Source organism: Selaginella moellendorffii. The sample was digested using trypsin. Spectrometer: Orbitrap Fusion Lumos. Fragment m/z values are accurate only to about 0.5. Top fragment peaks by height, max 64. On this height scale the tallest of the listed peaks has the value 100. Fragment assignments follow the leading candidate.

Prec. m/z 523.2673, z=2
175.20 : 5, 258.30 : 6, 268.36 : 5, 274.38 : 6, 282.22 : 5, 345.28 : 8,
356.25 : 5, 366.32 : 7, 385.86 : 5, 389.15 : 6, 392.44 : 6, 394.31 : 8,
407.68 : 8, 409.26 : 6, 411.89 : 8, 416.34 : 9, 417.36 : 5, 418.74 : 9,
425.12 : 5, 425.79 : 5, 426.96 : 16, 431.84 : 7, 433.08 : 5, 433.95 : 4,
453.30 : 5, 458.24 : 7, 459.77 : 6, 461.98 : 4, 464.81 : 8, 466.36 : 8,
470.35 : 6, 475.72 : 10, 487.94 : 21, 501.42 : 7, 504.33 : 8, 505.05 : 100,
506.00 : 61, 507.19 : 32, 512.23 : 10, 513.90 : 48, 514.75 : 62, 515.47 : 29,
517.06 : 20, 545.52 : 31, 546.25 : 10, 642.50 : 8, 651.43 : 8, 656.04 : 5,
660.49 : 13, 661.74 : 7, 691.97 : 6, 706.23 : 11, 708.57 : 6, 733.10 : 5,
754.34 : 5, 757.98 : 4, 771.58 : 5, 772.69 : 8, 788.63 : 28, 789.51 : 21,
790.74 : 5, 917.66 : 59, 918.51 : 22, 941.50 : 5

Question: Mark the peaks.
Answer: {"175.20": "y1", "258.30": "b2", "274.38": "y2", "345.28": "y3", "416.34": "y4", "501.42": "b4", "514.75": "prec-H2O^2", "545.52": "y5", "642.50": "y6-H2O", "660.49": "y6", "771.58": "y7-NH3", "788.63": "y7", "917.66": "y8", "918.51": "y8 M+1"}

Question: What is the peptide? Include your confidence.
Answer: KEQDEAAVR - very strong

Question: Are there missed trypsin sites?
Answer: 1, located after K1.

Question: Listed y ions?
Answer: y1, y2, y3, y4, y5, y6, y7 and y8.

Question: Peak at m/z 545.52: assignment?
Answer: m/z 545.52 corresponds to y5, i.e. the last 5 residues (EAAVR), charge 1+.

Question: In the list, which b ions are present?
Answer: b2 and b4.